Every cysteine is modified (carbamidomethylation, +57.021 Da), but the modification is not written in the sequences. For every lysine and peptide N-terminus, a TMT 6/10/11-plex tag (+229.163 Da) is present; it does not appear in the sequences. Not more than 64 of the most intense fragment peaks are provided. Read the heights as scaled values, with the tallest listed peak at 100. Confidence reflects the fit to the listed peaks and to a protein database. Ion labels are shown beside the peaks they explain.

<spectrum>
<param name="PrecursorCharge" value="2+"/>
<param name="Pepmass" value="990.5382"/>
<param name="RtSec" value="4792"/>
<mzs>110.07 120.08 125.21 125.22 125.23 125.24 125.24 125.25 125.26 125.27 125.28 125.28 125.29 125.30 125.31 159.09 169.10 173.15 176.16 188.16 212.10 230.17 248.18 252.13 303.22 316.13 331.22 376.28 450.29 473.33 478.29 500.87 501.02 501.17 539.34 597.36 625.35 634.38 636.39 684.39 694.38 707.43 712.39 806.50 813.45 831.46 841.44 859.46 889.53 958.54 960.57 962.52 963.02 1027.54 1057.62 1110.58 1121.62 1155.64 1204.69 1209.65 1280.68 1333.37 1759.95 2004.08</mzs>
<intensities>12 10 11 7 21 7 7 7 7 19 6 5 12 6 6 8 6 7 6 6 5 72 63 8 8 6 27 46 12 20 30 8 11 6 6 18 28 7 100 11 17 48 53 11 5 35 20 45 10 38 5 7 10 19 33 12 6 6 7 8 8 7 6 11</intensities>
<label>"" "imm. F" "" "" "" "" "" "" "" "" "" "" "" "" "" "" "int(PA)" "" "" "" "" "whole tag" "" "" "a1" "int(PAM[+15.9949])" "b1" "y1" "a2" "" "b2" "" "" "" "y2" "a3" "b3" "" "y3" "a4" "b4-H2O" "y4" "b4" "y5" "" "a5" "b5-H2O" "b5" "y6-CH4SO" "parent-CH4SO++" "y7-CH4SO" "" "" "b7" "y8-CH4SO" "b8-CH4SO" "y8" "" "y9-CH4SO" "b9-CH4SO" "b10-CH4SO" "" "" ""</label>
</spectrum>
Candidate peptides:
  TFFSFPAM[+15.9949]VAPYK	99%
Modifications: oxidation on M8; Precursor error: -0.7 ppm; Order not shown by the fragments: P6-A7

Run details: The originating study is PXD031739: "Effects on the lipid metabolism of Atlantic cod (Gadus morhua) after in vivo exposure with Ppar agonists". Sample from Gadus morhua. The digest was prepared with trypsin. How were the spectra acquired? On Q Exactive, using HCD.